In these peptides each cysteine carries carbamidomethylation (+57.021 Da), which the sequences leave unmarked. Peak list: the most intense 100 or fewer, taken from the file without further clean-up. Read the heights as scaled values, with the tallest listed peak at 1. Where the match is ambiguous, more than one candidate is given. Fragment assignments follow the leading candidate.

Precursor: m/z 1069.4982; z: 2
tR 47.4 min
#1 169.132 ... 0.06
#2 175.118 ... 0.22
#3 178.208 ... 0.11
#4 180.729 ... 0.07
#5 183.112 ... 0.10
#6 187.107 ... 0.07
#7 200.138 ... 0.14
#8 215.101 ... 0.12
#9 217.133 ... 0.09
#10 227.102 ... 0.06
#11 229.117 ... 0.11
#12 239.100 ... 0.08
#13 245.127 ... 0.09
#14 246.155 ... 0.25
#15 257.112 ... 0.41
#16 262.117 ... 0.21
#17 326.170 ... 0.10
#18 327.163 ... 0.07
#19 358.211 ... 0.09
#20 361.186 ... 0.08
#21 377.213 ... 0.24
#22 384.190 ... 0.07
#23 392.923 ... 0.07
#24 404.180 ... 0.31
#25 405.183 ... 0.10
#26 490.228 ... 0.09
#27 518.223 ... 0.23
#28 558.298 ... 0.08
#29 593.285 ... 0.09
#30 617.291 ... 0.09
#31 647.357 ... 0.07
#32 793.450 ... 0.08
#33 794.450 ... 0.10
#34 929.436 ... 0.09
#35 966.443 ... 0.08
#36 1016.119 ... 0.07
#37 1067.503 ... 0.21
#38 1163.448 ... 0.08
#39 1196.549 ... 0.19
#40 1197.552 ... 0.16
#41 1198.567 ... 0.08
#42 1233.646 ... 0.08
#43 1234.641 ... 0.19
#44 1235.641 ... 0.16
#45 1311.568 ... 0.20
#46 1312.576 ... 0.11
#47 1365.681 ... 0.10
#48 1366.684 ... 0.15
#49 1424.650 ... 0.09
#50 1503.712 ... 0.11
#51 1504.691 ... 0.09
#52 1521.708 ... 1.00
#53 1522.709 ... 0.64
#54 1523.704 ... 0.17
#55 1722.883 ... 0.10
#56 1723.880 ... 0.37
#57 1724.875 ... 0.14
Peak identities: 175.12 y(1), 377.21 y(3), 593.29 y(5), 1067.50 y(9), 1196.55 y(10), 1311.57 y(11), 1424.65 y(12), 1521.71 y(13), 257.11 b(2), 404.18 b(3), 518.22 b(4), 617.29 b(5), 1503.71 y(13)-H2O, 1504.69 y(13)-NH3, 239.10 b(2)-H2O, 229.12 a(2), 490.23 a(4), 262.12 internal-FN, 326.17 internal-PLD, 361.19 internal-FNV, 405.18 b(3) iso1, 1197.55 y(10) iso1, 1312.58 y(11) iso1, 1522.71 y(13) iso1, 1523.70 y(13) iso2
Rank 1: (ac)-VDFNVPLDENFNVTDTTR
Confidence: strong
Not ruled out: -
PTMs: acetylation on the N-terminus
Precursor mass error: -6.8 ppm
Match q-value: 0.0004
Taxon: Flavobacterium johnsoniae
Precursor neutral mass: 2136.982 Da
Residues the ladder does not order: V1-D2, N10-V13, T14-D15

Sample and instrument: Source species: Flavobacterium johnsoniae UW101. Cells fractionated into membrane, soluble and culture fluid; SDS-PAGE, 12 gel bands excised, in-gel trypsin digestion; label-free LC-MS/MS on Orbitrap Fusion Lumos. The sample: strain: UW101; material: soluble fraction; extract: SDS-PAGE gel bands, trypsin digest. The digest was prepared with trypsin. The instrument was Orbitrap Fusion Lumos.